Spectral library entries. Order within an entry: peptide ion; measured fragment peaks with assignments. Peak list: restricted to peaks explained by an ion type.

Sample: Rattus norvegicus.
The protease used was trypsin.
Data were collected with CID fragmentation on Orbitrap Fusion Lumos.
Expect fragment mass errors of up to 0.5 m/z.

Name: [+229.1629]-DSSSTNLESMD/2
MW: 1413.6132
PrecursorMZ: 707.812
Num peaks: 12
265.08 9 y2
352.11 23 y3
481.10 23 y4
594.25 15 y5
606.26 6 b4
698.82 42 precursor-H2O 2+
821.34 18 b6
934.44 48 b7
1063.53 100 b8
1064.59 3 b8 iso1
1132.54 58 b9-H2O
1150.53 35 b9
Chance of being right: 0.99

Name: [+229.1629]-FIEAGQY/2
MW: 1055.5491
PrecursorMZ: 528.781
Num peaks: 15
182.08 16 y1
292.13 4 y2-H2O
293.17 4 y2-NH3
310.16 8 y2
350.17 11 y3-NH3
367.12 11 y3
377.23 4 b1
421.20 10 y4-NH3
438.24 74 y4
490.33 12 b2
519.74 72 precursor-H2O 2+
619.33 44 b3
690.32 58 b4
747.35 14 b5
875.48 100 b6
Chance of being right: 0.99

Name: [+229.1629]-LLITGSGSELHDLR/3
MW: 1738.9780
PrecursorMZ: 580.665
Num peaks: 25
270.73 6 y4 2+
288.17 44 y2
343.29 8 b1
403.24 7 y3
456.33 8 b2
463.83 7 y8 2+
535.33 12 b9-H2O 2+
540.26 22 y4
541.28 5 y4 iso1
569.43 23 b3
570.38 5 b3 iso1
574.58 26 precursor-H2O 3+
653.38 15 y5
669.33 9 b11 2+
718.07 14 b12-H2O 2+
726.87 100 b12 2+
727.51 41 b5
782.48 5 y6
783.52 9 b13 2+
814.51 4 b6
869.36 5 y7
871.50 5 b7
926.53 5 y8
1087.63 7 b9
1200.75 5 b10
Chance of being right: 0.99

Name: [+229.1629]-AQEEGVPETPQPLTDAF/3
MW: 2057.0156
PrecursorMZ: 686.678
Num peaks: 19
352.13 5 y3
422.34 24 b6 2+
453.24 4 y4
558.27 3 b3
663.39 26 y6
664.48 9 y6 iso1
744.37 15 b5
745.35 5 b5 iso1
803.64 5 b13 2+
843.46 100 b6
844.41 34 b6 iso1
854.20 10 b14 2+
888.43 7 y8
911.72 3 b15 2+
947.31 14 b16 2+
989.55 4 y9
1170.62 4 b9
1215.61 13 y11
1216.67 8 y11 iso1
Chance of being right: 0.99

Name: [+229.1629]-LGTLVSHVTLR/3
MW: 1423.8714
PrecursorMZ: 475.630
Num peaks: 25
175.11 9 y1
288.25 7 y2
313.27 52 y5 2+
356.79 70 y6 2+
389.23 64 y3
390.22 10 y3 iso1
406.39 27 y7 2+
460.39 56 b7-H2O 2+
483.24 6 b3-H2O
488.35 89 y4
489.25 15 y4 iso1
501.35 28 b3
502.35 5 b3 iso1
518.94 31 b8 2+
560.41 15 b9-H2O 2+
614.38 100 b4
615.35 17 b4 iso1
625.34 46 y5
626.30 15 y5 iso1
694.40 8 y6-H2O
712.36 79 y6
782.47 14 b6-H2O
800.53 49 b6
801.44 10 b6 iso1
811.56 11 y7
Chance of being right: 0.99